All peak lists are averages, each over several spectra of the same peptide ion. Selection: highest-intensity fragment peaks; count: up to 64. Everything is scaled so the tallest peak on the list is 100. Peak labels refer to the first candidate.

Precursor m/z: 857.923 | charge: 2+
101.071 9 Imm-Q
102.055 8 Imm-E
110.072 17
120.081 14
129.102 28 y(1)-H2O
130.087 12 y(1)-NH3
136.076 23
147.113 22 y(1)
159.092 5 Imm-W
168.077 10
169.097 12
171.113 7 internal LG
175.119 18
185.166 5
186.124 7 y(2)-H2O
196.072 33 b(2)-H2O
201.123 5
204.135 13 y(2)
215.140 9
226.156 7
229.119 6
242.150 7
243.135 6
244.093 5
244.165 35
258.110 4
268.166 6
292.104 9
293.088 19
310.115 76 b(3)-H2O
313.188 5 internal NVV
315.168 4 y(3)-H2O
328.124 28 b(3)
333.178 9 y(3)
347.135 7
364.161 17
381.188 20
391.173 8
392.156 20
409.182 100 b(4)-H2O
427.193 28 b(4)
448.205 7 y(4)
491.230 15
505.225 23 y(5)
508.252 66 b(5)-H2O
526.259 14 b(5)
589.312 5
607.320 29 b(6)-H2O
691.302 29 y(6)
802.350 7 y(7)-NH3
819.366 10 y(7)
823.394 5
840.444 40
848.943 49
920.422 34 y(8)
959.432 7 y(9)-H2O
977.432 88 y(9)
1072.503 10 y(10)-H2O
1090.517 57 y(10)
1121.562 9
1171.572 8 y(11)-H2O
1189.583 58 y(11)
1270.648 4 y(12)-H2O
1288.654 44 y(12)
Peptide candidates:
#1 (+42.01)-GNNVVVLGTQWGDEGK (prob. 0.99)
PTMs: acetylation on the N-terminus | Molecular formula: C74H115N21O26 | Monoisotopic mass: 1713.8322 Da | Bond coverage: 13 of 15 | From protein: Adenylosuccinate synthetase (purA, P0A7D4) | Residues: 2-17 | Species: Escherichia coli | Residues the ladder does not order: G1-N3

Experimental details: Origin (species): Escherichia coli. Spectra were acquired by HCD fragmentation.